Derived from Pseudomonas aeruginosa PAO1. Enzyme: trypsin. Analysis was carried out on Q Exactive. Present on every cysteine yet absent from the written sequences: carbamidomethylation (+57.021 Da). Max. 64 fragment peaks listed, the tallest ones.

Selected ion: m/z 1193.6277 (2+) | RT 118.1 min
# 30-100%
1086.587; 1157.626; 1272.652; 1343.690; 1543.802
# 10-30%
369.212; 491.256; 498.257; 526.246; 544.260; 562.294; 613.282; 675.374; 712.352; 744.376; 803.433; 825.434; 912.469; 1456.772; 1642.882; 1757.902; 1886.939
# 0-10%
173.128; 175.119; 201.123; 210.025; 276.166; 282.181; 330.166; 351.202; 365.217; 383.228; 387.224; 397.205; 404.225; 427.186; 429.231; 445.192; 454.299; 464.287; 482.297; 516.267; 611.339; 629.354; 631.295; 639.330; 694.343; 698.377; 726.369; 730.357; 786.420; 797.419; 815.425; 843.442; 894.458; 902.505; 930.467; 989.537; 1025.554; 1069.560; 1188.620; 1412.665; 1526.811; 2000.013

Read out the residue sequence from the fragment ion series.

The 2+ precursor at m/z 1193.6277 corresponds to a neutral mass of 2385.241 Da.

The y ladder begins at 19.018 (water plus a proton) and is read from the C-terminus:
y1 175.119: +156.101 = R
y2 276.166: +101.047 = T
y3 404.225: +128.059 = Q
y4 491.256: +87.031 = S
y5 562.294: +71.038 = A
y6 675.374: +113.080 = L/I
y7 803.433: +128.059 = Q
y8 902.505: +99.072 = V
y9 989.537: +87.032 = S
y10 1086.587: +97.050 = P
y11 1157.626: +71.039 = A
y12 1272.652: +115.026 = D
y13 1343.690: +71.038 = A
y14 1456.772: +113.082 = L/I
y15 1543.802: +87.030 = S
y16 1642.882: +99.080 = V
y17 1757.902: +115.020 = D
y18 1886.939: +129.037 = E
y19 2000.013: +113.074 = L/I
Remaining mass between the last y ion and MH+: 386.24 = a gap (residues unknown)

b ladder as read from the N-terminus, with a proton (1.007) as the base:
b2 201.123: +200.116 = tentatively L/I + S, or T + V, order unknown
b4 387.224: +186.101 = tentatively S + V, order unknown
b6 629.354: +242.130 = tentatively E + L/I, or K + N, order unknown
b7 744.376: +115.022 = D
b8 843.442: +99.066 = V
b9 930.467: +87.025 = S

The steps fix [200.116][186.101]LEDVSLADAPSVQLASQTR, where a mass stands for residues that they leave open. Read L as L or I.

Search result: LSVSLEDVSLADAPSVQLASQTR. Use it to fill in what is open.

- LS: calculated 200.116, observed 200.116
- VS: calculated 186.100, observed 186.101
Peptide mass: 2385.239 Da (calculated).

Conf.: near certain, 99%
Peak labels: a2 = 173.128; y1 = 175.119; b2 = 201.123; y2 = 276.166; b3-H2O = 282.181; internal SLE = 330.166; b4-H2O = 369.212; b4 = 387.224; y3 = 404.225; internal VSLE = 429.231; internal SLED = 445.192; b5-H2O = 482.297; y4 = 491.256; y5 = 562.294; b6-H2O = 611.339; b6 = 629.354; y6 = 675.374; b7-H2O = 726.369; b7 = 744.376; y7 = 803.433; b8-H2O = 825.434; b8 = 843.442; y8 = 902.505; b9-H2O = 912.469; b9 = 930.467; y9 = 989.537; b10-H2O = 1025.554; y10-NH3 = 1069.560; y10 = 1086.587; y11 = 1157.626; y12 = 1272.652; y13 = 1343.690; y14 = 1456.772; y15 = 1543.802; y16 = 1642.882; y17 = 1757.902; y18 = 1886.939; y19 = 2000.013